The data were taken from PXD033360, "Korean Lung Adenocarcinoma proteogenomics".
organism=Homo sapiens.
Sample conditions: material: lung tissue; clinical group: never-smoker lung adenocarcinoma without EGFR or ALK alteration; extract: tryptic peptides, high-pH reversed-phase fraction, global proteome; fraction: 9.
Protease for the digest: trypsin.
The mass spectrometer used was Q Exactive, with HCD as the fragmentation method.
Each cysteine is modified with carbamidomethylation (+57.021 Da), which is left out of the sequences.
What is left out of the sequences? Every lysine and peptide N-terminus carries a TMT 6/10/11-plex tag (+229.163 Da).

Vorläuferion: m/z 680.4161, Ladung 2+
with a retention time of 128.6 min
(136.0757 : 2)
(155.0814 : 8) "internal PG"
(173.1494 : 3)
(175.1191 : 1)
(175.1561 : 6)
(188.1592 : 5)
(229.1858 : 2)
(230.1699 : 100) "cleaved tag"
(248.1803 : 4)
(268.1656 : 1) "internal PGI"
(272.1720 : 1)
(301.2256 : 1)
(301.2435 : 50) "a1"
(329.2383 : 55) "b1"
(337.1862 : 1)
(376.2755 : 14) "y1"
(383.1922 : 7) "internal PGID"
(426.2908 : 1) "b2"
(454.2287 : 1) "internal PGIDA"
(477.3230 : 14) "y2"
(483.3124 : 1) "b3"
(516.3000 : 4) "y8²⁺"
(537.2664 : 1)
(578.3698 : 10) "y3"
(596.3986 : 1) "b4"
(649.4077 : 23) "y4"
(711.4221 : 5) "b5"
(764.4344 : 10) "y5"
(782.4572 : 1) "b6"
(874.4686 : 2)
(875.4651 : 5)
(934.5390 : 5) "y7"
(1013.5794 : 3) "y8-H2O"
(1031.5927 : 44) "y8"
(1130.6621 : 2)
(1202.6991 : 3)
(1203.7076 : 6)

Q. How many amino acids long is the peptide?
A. Peptide length = 9 residues.

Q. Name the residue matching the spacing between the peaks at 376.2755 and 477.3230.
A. The gap is 101.0475, which matches threonine (T), residue mass 101.0477.

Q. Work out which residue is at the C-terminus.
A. That is lysine (K).

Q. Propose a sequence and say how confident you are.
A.
- VPGIDATTK: very strong

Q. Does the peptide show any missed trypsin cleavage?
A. There are none.

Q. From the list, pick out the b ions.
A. b1, b2, b3, b4, b5 and b6.

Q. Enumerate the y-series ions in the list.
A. y1, y2, y3, y4, y5, y7 and y8.

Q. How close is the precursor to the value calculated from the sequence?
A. We calculate m/z 680.4160, so the error is +0.1 ppm.